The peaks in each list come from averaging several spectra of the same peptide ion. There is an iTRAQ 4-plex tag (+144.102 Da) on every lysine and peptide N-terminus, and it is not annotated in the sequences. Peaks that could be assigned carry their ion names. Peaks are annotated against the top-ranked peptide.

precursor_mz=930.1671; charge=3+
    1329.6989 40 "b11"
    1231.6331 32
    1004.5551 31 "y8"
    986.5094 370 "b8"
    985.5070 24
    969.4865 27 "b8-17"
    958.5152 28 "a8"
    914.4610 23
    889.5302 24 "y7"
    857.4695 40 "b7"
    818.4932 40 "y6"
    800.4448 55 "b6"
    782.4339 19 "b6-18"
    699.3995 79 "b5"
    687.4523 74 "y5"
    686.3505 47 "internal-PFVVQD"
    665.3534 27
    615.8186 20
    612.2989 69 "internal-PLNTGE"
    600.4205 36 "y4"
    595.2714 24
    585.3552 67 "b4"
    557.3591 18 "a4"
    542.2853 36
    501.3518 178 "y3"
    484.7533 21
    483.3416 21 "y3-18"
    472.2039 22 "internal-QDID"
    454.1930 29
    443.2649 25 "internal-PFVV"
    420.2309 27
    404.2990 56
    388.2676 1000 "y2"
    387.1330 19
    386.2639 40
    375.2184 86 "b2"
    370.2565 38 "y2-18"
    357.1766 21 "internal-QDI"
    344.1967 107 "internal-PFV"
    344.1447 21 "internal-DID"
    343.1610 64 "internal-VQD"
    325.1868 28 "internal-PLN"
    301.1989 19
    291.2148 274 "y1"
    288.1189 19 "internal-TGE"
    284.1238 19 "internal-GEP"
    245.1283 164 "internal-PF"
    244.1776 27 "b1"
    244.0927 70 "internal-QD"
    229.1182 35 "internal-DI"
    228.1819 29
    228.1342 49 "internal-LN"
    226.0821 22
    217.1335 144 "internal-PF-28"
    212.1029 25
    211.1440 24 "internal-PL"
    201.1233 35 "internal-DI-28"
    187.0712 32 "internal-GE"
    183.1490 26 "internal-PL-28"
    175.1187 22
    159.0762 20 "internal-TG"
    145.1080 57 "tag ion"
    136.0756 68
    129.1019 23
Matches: {"VMPLNTGEPFVVQDIDAMSVLPK": "99%"}
Calculated monoisotopic mass: 2787.4794 Da; Cleavages seen: 16 of 22

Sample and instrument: The sample was taken from Plasmodium falciparum. Fragmented by HCD.